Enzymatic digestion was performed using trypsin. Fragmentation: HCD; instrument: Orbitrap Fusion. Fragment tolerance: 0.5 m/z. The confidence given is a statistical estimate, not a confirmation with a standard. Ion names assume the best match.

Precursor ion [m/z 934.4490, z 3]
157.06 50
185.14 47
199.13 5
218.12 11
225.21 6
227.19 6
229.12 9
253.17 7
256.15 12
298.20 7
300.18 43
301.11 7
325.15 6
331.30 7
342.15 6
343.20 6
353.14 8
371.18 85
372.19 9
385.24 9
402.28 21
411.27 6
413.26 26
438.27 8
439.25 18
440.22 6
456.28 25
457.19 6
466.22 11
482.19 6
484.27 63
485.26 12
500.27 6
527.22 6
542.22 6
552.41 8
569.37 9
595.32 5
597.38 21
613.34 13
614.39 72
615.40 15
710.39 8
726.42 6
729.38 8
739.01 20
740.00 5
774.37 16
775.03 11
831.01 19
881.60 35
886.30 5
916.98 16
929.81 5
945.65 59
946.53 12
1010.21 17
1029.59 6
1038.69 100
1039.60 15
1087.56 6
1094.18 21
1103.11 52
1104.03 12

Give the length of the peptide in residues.
Residues: 28.

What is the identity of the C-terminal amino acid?
Residue: lysine (K).

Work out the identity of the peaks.
218.12 (y2), 331.30 (y3), 402.28 (y4), 614.39 (y6), 729.38 (y7), 1087.56 (y10), 710.39 (y13^2), 739.01 (y14^2), 774.37 (y15^2), 831.01 (y16^2), 881.60 (y17^2), 916.98 (y18^2), 945.65 (y19^2), 1010.21 (y20^2), 1038.69 (y21^2), 1103.11 (y22^2), 185.14 (b2), 256.15 (b3), 371.18 (b4), 484.27 (b5), 597.38 (b6), 726.42 (b7), 385.24 (y4-NH3), 500.27 (y5-NH3), 1029.59 (y21-H2O^2), 353.14 (b4-H2O), 466.22 (b5-H2O), 157.06 (a2), 343.20 (a4), 456.28 (a5), 569.37 (a6), 372.19 (b4 isotope), 485.26 (b5 isotope), 615.40 (y6 isotope)

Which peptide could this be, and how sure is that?
AIADLIEGEGATLAGGC(cam)DSRDDPDALAK
Assignment confidence: 99%

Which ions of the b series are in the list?
b2, b3, b4, b5, b6 and b7.

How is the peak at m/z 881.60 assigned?
What appears at m/z 881.60 is y17^2, namely the last 17 residues (TLAGGCDSRDDPDALAK), charge 2+.

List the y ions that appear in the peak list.
y2, y3, y4, y6, y7, y10, y13, y14, y15, y16, y17, y18, y19, y20, y21 and y22.